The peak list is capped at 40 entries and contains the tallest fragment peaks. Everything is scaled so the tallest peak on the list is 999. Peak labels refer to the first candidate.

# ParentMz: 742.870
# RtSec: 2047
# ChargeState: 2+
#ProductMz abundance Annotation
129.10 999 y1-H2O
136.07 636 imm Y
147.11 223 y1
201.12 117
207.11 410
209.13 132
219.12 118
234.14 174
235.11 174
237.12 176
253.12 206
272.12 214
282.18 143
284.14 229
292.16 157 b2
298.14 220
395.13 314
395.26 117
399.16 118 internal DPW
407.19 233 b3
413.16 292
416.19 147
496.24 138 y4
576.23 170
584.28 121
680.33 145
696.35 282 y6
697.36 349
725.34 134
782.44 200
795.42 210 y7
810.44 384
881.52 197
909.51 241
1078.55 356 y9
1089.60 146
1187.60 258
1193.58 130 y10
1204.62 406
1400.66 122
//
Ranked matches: {"YKDPWVTVFSDK": 0.99}
Modifications: none
Elemental formula: C71H101N15O20
Calculated mass: 1483.7347 Da
Share of listed intensity explained: 37%
Bond coverage: 6 of 11
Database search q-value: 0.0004
Organism: Flavobacterium johnsoniae
Neutral mass: 1483.725 Da

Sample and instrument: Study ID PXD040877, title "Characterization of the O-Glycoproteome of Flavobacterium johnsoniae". Taxon: Flavobacterium johnsoniae UW101. Digestion of the proteins employed trypsin. Data acquired on Orbitrap Fusion Lumos.